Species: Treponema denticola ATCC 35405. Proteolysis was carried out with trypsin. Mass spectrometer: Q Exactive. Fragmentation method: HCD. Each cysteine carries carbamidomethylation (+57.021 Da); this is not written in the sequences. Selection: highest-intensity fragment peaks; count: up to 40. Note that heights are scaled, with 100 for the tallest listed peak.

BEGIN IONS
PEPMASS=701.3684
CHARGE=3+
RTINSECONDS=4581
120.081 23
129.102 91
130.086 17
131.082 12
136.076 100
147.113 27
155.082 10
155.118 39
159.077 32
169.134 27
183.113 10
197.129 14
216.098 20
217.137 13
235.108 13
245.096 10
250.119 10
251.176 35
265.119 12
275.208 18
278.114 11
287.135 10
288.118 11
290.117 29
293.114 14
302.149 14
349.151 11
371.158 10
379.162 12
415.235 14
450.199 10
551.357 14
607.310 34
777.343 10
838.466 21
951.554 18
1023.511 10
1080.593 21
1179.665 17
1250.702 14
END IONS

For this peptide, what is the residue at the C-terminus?
Lysine (K)

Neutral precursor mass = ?
Mass (neutral) 2101.083 Da, computed as (m/z − 1.00728) × 3.

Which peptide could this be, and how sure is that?
TGMLATNYAVELSAEYLKK
Probability correct: 0.99

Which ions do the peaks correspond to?
136.076 (imm Y) | 129.102 (y1-H2O) | 159.077 (b2) | 290.117 (b3) | 147.113 (y1) | 1080.593 (y9) | 838.466 (y7) | 216.098 (internal-TN) | 275.208 (y2) | 951.554 (y8) | 1179.665 (y10) | 130.086 (y1-NH3) | 293.114 (internal-EY) | 1250.702 (y11) | 551.357 (y4) | 235.108 (internal-YA) | 265.119 (internal-EY-CO) | 131.082 (a2) | 379.162 (internal-TNY) | 349.151 (internal-NYA) | 288.118 (internal-SAE) | 278.114 (internal-NY) | 250.119 (internal-NY-CO) | 450.199 (internal-ATNY) | 287.135 (internal-ATN)